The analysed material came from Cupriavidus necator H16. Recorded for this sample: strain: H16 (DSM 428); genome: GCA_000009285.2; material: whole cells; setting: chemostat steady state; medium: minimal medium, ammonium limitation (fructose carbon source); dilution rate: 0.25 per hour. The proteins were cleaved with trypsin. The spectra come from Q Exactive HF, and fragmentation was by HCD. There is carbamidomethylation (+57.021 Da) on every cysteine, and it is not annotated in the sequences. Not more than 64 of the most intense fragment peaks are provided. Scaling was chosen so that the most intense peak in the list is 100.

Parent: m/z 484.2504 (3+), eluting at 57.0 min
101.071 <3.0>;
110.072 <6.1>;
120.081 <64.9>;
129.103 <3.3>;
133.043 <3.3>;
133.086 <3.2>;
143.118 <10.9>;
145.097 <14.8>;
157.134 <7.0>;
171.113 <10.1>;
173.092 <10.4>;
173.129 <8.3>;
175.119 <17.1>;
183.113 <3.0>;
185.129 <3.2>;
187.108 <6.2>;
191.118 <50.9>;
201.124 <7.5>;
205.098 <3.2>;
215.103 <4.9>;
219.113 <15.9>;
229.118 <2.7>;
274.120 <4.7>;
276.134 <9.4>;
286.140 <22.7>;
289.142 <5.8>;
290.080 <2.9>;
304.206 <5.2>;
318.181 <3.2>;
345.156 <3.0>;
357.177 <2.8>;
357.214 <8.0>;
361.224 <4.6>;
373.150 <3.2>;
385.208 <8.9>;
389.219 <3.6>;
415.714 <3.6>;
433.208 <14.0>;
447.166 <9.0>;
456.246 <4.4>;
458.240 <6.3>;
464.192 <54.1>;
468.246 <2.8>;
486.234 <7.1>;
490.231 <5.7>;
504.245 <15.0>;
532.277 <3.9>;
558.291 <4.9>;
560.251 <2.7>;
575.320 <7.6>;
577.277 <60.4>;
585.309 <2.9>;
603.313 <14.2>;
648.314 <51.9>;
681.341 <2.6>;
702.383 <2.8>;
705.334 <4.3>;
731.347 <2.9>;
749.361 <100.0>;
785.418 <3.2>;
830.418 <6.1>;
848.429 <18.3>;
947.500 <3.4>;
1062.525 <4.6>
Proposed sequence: AFGLDVVTALCER - firm, 99%
Modified residues: only the fixed ones
Elemental formula: C63H103N17O20S
Calculated monoisotopic mass: 1449.7286 Da
Precursor mass error: +0.5 ppm
Backbone bonds with an ion: 10 of 12
Organism: Cupriavidus necator
Stretches of unproven order: A1-F2, C11-E12
Fragment matches:
- y6, 749.361
- immonium F, 120.081
- y4, 577.277
- y3, 464.192
- y5, 648.314
- a2, 191.118
- int. GLD, 286.140
- y7, 848.429
- y1, 175.119
- b2, 219.113
- b5, 504.245
- int. TA-CO, 145.097
- b6, 603.313
- int. FGLD, 433.208
- int. GL-CO, 143.118
- int. TA, 173.092
- int. GL, 171.113
- b3, 276.134
- y3-NH3, 447.166
- int. GLDV, 385.208
- int. VT-CO, 173.129
- a6, 575.320
- int. VT, 201.124
- b5-H2O, 486.234
- int. AL-CO, 157.134
- int. DV-CO, 187.108
- y7-H2O, 830.418
- y4²⁺, 289.142
- int. DV, 215.103
- int. LC, 274.120
- a4, 361.224
- y9, 1062.525
- y7-H2O²⁺, 415.714
- b4, 389.219
- y8, 947.500
- immonium C(cam), 133.043
- b8-H2O, 785.418
- int. FG, 205.098
- int. AL, 185.129
- int. FGL, 318.181
- int. VT-H2O, 183.113
- y6-H2O, 731.347
- b6-H2O, 585.309
- int. CE, 290.080
- b7, 702.383
- int. LD, 229.118
- y4-NH3, 560.251
- y12-H2O²⁺, 681.341